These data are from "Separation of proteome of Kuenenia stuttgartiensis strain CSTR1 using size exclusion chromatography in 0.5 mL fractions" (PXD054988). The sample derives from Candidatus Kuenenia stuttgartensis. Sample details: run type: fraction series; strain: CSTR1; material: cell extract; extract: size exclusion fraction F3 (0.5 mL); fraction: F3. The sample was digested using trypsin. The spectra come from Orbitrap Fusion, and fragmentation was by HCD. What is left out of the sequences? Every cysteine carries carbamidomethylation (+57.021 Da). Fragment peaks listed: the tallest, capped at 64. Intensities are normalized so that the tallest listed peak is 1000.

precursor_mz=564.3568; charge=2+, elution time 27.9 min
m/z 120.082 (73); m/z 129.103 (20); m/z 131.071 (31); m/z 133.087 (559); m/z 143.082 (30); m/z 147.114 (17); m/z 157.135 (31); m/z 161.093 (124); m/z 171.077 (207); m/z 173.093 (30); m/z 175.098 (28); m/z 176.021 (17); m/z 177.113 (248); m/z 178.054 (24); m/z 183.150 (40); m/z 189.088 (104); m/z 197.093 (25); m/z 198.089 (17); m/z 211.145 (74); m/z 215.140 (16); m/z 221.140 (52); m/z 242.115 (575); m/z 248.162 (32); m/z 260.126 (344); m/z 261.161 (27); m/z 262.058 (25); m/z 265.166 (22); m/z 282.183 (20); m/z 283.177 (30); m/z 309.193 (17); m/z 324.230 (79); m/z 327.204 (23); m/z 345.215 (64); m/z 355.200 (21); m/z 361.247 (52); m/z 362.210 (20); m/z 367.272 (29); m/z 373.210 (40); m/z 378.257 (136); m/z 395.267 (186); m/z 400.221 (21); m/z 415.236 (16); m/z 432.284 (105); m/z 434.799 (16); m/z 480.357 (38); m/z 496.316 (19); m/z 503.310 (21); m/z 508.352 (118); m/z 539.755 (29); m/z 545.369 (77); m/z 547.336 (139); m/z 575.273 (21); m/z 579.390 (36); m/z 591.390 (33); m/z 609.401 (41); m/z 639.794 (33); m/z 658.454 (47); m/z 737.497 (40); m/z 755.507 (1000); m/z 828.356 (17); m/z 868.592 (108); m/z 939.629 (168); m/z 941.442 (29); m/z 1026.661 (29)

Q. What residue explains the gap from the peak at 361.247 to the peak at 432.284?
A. With a residue mass of 71.037, alanine (A) matches the gap of 71.037.

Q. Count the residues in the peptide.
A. Residues: 11.

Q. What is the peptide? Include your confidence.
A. {"TSALPLIALTK": "high, 99%"}

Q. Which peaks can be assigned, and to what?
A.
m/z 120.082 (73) unassigned; m/z 129.103 (20) y1-H2O; m/z 131.071 (31) unassigned; m/z 133.087 (559) unassigned; m/z 143.082 (30) unassigned; m/z 147.114 (17) y1; m/z 157.135 (31) unassigned; m/z 161.093 (124) a2; m/z 171.077 (207) b2-H2O; m/z 173.093 (30) unassigned; m/z 175.098 (28) unassigned; m/z 176.021 (17) unassigned; m/z 177.113 (248) unassigned; m/z 178.054 (24) unassigned; m/z 183.150 (40) internal LP-CO; m/z 189.088 (104) b2; m/z 197.093 (25) unassigned; m/z 198.089 (17) unassigned; m/z 211.145 (74) internal LP; m/z 215.140 (16) internal LT; m/z 221.140 (52) unassigned; m/z 242.115 (575) b3-H2O; m/z 248.162 (32) y2; m/z 260.126 (344) b3; m/z 261.161 (27) unassigned; m/z 262.058 (25) unassigned; m/z 265.166 (22) unassigned; m/z 282.183 (20) internal ALP; m/z 283.177 (30) unassigned; m/z 309.193 (17) unassigned; m/z 324.230 (79) internal LPL; m/z 327.204 (23) unassigned; m/z 345.215 (64) a4; m/z 355.200 (21) b4-H2O; m/z 361.247 (52) y3; m/z 362.210 (20) unassigned; m/z 367.272 (29) unassigned; m/z 373.210 (40) b4; m/z 378.257 (136) y7(2+); m/z 395.267 (186) internal ALPL; m/z 400.221 (21) unassigned; m/z 415.236 (16) unassigned; m/z 432.284 (105) y4; m/z 434.799 (16) y8(2+); m/z 480.357 (38) unassigned; m/z 496.316 (19) unassigned; m/z 503.310 (21) unassigned; m/z 508.352 (118) internal PLIAL; m/z 539.755 (29) unassigned; m/z 545.369 (77) y5; m/z 547.336 (139) unassigned; m/z 575.273 (21) unassigned; m/z 579.390 (36) unassigned; m/z 591.390 (33) unassigned; m/z 609.401 (41) internal PLIALT; m/z 639.794 (33) unassigned; m/z 658.454 (47) y6; m/z 737.497 (40) y7-H2O; m/z 755.507 (1000) y7; m/z 828.356 (17) unassigned; m/z 868.592 (108) y8; m/z 939.629 (168) y9; m/z 941.442 (29) unassigned; m/z 1026.661 (29) y10

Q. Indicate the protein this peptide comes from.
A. S-layer protein (KsCSTR_09970, A0A6G7GLF5, Kuenenia stuttgartiensis), residues 630 to 640.

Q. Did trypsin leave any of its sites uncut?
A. There are none.